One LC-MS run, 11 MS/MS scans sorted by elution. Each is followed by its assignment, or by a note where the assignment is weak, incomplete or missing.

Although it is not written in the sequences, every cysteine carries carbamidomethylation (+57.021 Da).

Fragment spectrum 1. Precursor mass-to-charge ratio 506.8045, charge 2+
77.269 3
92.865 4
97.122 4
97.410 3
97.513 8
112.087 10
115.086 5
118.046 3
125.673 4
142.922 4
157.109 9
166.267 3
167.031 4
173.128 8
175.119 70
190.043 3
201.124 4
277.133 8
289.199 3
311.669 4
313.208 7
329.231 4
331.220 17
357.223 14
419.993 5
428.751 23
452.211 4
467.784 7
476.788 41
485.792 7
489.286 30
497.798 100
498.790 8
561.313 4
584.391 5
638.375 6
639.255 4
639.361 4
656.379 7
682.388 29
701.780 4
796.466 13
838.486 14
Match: SLRPLDRR
Match confidence: 0.30
Runners-up: another sequence or form (0.70)
Annotated peaks: {"Imm-R-17": 112.087, "y1-18": 157.109, "a2": 173.128, "y1": 175.119, "b2": 201.124, "y2-18": 313.208, "a3": 329.231, "y2": 331.220, "b3": 357.223, "precursor-18^2": 497.798, "y5-18": 638.375, "y5-17": 639.361, "y5": 656.379, "b6": 682.388, "b7": 838.486}

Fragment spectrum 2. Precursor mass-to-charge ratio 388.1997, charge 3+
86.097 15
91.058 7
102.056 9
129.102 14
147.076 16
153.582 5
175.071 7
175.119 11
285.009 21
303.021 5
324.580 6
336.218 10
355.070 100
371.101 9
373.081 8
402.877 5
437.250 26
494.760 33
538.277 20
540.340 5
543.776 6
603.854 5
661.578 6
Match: SSDSDRLQVR
Match confidence: 0.90
Mass error: +3.0 ppm
Bond coverage: 5 of 9
Annotated peaks: {"Imm-L/I": 86.097, "a2": 147.076, "b2": 175.071, "y1": 175.119, "y5^2": 336.218, "y7^2": 437.250, "y8^2": 494.760, "y9^2": 538.277}

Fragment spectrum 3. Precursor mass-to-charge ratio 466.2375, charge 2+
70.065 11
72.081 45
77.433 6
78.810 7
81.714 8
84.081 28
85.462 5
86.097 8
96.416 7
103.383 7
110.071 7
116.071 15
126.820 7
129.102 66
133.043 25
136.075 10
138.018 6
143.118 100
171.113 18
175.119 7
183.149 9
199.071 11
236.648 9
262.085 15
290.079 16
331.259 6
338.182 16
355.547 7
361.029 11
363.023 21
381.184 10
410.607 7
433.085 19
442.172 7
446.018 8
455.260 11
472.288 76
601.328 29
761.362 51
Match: AVCEPISR
Match confidence: 0.70
Runners-up: another sequence or form (0.30)
Annotated peaks: {"Imm-P": 70.065, "Imm-V": 72.081, "Imm-L/I": 86.097, "Imm-C(cam)": 133.043, "a2": 143.118, "b2": 171.113, "y1": 175.119, "y4^2": 236.648, "internal-CE-28": 262.085, "internal-CE": 290.079, "y6^2": 381.184, "b4-18": 442.172, "y4-17": 455.260, "y4": 472.288, "y5": 601.328, "y6": 761.362}

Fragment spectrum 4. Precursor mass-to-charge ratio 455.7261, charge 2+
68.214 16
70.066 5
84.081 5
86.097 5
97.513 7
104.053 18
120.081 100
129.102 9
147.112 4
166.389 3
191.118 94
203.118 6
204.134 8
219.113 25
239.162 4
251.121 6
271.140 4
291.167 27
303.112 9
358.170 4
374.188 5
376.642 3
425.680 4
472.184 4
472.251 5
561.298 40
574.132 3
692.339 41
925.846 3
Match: AFMGNVSGK
Match confidence: 0.90
Mass error: -0.2 ppm
Bond coverage: 5 of 8
Annotated peaks: {"Imm-K-17": 84.081, "Imm-M": 104.053, "Imm-F": 120.081, "y1-18": 129.102, "y1": 147.112, "a2": 191.118, "y2": 204.134, "b2": 219.113, "internal-GNV": 271.140, "y3": 291.167, "internal-MGN": 303.112, "internal-GNVS": 358.170, "y6": 561.298, "y7": 692.339}

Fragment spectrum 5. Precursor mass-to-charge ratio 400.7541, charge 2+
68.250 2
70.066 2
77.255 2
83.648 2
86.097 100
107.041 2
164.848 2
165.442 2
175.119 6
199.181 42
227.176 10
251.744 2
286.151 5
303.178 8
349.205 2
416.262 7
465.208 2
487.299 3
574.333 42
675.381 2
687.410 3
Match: LLSAIGAR
Match confidence: 0.95
Mass error: +2.6 ppm
Bond coverage: 6 of 7
Annotated peaks: {"Imm-L/I": 86.097, "y1": 175.119, "a2": 199.181, "b2": 227.176, "y3-17": 286.151, "y3": 303.178, "y4": 416.262, "y5": 487.299, "y6": 574.333, "y7": 687.410}

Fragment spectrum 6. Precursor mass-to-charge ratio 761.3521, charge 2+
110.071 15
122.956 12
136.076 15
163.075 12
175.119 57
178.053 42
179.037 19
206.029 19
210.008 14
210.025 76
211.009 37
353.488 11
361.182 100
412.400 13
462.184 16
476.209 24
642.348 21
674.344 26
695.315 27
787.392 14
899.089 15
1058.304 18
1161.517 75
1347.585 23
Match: unassigned

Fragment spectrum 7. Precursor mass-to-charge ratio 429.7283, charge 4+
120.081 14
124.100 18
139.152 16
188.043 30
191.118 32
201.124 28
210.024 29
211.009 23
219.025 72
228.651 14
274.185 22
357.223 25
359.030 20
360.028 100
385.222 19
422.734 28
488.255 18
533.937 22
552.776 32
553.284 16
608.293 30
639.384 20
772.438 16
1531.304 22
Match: VREVQEMVRADEVR
Match confidence: 0.85
Runners-up: another sequence or form (0.15)
Mass error: +3.3 ppm
Bond coverage: 5 of 13
Annotated peaks: {"b2-17^2": 120.081, "y2": 274.185, "a3": 357.223, "b3": 385.222, "y7^2": 422.734, "y8^2": 488.255, "y9^2": 552.776, "y10-17^2": 608.293}

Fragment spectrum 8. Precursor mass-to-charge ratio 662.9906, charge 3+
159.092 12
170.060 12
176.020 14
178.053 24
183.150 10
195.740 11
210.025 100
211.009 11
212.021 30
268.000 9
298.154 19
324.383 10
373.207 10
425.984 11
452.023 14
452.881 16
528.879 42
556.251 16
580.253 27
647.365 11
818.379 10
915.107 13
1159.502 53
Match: WKTEGLLPEDYVHEDR
Match confidence: 0.60
Runners-up: another sequence or form (0.40)
Annotated peaks: {"Imm-W": 159.092, "b2-17": 298.154, "y4": 556.251, "y9^2": 580.253, "y6": 818.379, "y9": 1159.502}

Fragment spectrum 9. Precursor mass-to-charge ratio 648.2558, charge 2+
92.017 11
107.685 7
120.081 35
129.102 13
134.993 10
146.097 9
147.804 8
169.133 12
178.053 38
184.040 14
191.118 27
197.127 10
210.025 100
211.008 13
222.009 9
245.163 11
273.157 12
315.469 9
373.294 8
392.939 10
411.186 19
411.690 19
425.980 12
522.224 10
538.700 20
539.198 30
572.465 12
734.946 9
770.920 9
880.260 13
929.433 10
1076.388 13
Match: none found

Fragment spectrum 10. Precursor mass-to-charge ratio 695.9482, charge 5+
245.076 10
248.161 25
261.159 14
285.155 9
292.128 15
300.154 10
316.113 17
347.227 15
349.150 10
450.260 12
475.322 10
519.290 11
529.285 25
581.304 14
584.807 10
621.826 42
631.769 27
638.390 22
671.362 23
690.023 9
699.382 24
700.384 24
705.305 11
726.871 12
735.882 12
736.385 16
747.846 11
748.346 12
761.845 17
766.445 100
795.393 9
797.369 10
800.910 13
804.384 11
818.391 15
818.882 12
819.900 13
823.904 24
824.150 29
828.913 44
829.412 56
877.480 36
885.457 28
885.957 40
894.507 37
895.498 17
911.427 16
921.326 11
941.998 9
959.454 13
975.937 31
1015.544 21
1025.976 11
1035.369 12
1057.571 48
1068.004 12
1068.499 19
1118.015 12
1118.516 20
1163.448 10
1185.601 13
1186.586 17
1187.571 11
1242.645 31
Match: unknown

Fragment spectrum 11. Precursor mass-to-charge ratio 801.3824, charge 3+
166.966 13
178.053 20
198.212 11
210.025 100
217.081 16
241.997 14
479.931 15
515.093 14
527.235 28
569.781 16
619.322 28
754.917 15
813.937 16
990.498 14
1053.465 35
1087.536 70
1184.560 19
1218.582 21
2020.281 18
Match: HSGLDTSSNATIMPEEIAAAVCK
Match confidence: 0.60
Runners-up: another sequence or form (0.40)
Annotated peaks: {"internal-DT": 217.081, "b11-18^2": 527.235, "y6": 619.322, "y9": 990.498, "b11-18": 1053.465, "y10": 1087.536, "b12": 1184.560, "y11": 1218.582}

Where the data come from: Species in the dataset: Leishmania tarentolae and Trypanosoma cruzi cruzi. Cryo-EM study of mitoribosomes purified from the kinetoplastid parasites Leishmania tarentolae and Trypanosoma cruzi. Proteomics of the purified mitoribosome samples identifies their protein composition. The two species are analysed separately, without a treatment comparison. Proteins precipitated in cold ammonium acetate/methanol, digested with trypsin, analysed by nanoLC-MS/MS on a Q Exactive Plus with EASY-nanoLC 1000, label-free. The peptides come from proteins digested with trypsin.